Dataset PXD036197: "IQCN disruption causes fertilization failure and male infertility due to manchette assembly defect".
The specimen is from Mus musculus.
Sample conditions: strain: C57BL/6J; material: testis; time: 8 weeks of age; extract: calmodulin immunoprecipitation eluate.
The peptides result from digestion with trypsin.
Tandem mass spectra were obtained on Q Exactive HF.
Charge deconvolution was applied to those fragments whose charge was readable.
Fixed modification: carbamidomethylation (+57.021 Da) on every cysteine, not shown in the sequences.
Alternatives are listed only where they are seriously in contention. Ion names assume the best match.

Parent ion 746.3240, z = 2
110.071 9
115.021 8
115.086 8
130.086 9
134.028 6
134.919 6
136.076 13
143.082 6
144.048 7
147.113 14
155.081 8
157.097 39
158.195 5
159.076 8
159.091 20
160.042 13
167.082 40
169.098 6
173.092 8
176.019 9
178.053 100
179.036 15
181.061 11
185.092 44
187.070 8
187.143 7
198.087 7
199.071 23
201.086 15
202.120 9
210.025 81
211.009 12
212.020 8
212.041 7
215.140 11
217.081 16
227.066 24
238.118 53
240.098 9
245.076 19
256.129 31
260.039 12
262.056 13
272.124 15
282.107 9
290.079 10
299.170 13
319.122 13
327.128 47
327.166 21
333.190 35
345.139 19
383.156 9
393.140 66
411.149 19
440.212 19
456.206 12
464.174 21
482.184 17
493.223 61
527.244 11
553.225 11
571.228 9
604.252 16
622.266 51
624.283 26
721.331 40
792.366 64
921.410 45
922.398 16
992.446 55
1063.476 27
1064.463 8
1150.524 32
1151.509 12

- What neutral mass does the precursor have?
  Using (m/z − 1.00728) × 2, the mass is 1490.633 Da.

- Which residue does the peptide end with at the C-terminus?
  It is lysine (K).

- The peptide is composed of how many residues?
  It has 13 residues.

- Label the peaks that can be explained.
  147.11,y1 +K
333.19,y2 +W
493.22,y3 +C
622.27,y4 +E
721.33,y5 +V
792.37,y6 +A
921.41,y7 +E
992.45,y8 +A
1063.48,y9 +A
1150.52,y10 +S
624.28,y11^2 +P
245.08,b2 +ED
571.23,b6
130.09,y1-17
604.25,y4-18
227.07,b2-18
411.15,b4-18
482.18,b5-18
553.23,b6-18
217.08,a2
238.12,int PSA-18
256.13,int PSA
272.12,int AAE
327.17,int PSAA
456.21,int PSAAE
527.24,int PSAAEA
159.09,Imm-W

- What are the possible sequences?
  EDPSAAEAVECWK (prob. 99%)

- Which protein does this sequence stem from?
  Testicular spindle-associated protein SHCBP1L (Shcbp1l, Q3TTP0), residues 312 to 324.

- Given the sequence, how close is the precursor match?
  Calc. m/z 746.3247, error -0.9 ppm.